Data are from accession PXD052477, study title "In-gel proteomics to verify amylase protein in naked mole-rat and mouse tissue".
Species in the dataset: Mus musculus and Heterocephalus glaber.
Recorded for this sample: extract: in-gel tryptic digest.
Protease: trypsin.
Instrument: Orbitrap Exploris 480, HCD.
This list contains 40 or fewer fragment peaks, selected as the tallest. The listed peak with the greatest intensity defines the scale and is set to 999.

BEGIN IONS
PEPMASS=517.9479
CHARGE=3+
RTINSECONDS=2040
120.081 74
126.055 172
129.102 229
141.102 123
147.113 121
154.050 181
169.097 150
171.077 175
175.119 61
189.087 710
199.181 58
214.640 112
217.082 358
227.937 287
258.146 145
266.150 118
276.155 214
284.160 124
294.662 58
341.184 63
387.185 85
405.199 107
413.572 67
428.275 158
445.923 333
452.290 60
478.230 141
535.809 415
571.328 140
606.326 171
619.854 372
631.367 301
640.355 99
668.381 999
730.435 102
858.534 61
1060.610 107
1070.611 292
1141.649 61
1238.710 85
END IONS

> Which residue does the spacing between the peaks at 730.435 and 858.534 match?
Between the peaks lies a gap of 128.099, matching lysine (K), for which the residue mass is 128.095.

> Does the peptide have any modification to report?
No, there is none to report.

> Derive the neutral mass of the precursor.
Neutral mass = 3 × (m/z − 1.00728) = 1550.822 Da.

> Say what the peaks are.
129.102	y1-H2O
141.102	internal-PA-CO
147.113	y1
169.097	internal-PA
189.087	a2
217.082	b2
258.146	y2-H2O
266.150	internal-PPA
276.155	y2
341.184	internal-PDK
387.185	y3-H2O
405.199	y3
413.572	y11^3+
445.923	y12^3+
478.230	internal-PPAPD
535.809	y9^2+
571.328	y10^2+
606.326	internal-PPAPDK
619.854	y11^2+
631.367	y5
668.381	y12^2+
730.435	y6
858.534	y7
1070.611	y9
1141.649	y10
1238.710	y11

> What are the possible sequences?
SEPPAPDKVLLEEK
Confidence: 99%